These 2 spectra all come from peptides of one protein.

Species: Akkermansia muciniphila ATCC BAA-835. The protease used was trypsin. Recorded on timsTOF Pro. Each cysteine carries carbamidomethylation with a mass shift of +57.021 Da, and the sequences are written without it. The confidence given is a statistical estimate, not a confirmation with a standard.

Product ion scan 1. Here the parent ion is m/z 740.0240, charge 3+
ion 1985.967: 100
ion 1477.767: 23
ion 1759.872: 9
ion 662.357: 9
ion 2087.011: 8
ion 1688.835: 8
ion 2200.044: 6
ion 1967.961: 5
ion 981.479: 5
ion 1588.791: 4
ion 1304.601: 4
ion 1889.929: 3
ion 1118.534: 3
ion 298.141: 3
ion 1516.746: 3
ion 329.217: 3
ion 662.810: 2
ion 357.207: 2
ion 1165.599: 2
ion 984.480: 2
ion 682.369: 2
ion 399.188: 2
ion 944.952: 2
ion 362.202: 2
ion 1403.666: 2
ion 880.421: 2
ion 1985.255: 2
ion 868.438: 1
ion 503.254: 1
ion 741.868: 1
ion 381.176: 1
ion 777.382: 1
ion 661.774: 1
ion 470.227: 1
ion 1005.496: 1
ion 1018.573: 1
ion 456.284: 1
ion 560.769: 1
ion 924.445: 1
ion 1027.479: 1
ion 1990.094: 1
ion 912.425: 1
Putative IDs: {"MTPEATALVADHGFDPVYGAR": "confident, 99%"}
Peak annotations:
- y19, 1985.967
- y17, 1759.872
- y6, 662.357
- y20, 2087.011
- y16, 1688.835
- y19-H2O, 1967.961
- y9, 981.479
- y12, 1304.601
- y10, 1118.534
- internal PEA, 298.141
- y14, 1516.746
- y19-H2O²⁺, 984.480
- internal TPEA, 399.188
- y18²⁺, 944.952
- y13, 1403.666
- y7, 777.382
- internal PEATA, 470.227
- y8, 924.445

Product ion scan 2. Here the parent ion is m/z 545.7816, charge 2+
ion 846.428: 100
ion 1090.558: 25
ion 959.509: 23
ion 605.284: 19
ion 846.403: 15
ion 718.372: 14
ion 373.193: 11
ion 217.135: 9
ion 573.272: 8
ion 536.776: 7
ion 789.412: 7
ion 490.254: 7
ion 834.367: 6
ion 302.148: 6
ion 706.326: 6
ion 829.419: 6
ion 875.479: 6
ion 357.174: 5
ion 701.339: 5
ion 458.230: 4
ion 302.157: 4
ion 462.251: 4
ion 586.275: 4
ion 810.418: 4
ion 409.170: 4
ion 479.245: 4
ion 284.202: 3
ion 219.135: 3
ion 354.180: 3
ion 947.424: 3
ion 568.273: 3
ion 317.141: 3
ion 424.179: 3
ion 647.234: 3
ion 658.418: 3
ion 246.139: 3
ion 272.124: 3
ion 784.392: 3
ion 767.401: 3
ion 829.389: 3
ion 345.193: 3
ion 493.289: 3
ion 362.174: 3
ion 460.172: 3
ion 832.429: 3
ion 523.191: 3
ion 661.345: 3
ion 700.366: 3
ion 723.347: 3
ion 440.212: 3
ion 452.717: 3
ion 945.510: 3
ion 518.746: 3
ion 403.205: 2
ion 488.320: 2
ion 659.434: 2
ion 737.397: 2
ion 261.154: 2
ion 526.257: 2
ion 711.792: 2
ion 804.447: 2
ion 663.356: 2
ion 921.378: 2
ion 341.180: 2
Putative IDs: {"MLGALDTQNK": "confident, 99%"}
Peak annotations:
- y8, 846.428
- parent, 1090.558
- y9, 959.509
- y5, 605.284
- y6, 718.372
- b4, 373.193
- a2, 217.135
- parent-H2O²⁺, 536.776
- y7, 789.412
- y4, 490.254
- y8-NH3, 829.419
- internal GALD, 357.174
- y6-NH3, 701.339
- b3, 302.157
- a4, 345.193
- y6-H2O, 700.366
- y2, 261.154

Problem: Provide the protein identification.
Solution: Chaperone protein ClpB (clpB, B2UQD4).

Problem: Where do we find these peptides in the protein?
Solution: MLGALDTQNK (111-120), MTPEATALVADHGFDPVYGAR (795-815).

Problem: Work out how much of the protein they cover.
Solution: 4% of the sequence (31 out of 860 residues).